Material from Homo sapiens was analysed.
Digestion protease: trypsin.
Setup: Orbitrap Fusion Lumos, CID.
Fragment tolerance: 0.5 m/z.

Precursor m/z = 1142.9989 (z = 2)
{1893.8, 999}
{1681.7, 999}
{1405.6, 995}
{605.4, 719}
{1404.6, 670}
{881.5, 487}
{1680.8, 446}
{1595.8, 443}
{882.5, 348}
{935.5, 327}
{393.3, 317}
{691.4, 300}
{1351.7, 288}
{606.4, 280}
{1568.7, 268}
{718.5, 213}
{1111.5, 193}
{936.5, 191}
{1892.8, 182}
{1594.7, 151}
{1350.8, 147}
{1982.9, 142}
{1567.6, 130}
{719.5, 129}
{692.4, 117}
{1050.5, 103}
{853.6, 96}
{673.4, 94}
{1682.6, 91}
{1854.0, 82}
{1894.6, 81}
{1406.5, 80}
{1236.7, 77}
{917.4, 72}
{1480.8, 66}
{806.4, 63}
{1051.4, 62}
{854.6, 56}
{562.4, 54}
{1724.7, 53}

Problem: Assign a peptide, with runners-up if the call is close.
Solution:
1) [TMT6plex]-YPDLYPQEDEDEEEER [99%]

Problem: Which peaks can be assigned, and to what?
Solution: y4 (562.4) | y5 (691.4) | y6 (806.4) | y7 (935.5) | y8 (1050.5) | y11 (1404.6) | y12 (1567.6) | y13 (1680.8) | y15 (1892.8) | b1 (393.3) | b3 (605.4) | b4 (718.5) | b5 (881.5) | b9 (1350.8) | b11 (1594.7) | y5-H2O (673.4) | y7-H2O (917.4) | a5 (853.6) | b3 iso1 (606.4) | y5 iso1 (692.4) | b4 iso1 (719.5) | b5 iso1 (882.5) | y7 iso1 (936.5) | y8 iso1 (1051.4)

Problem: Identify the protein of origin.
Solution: Mitochondrial intermembrane space import and assembly protein 40 (CHCHD4, Q8N4Q1), residues 101 to 116.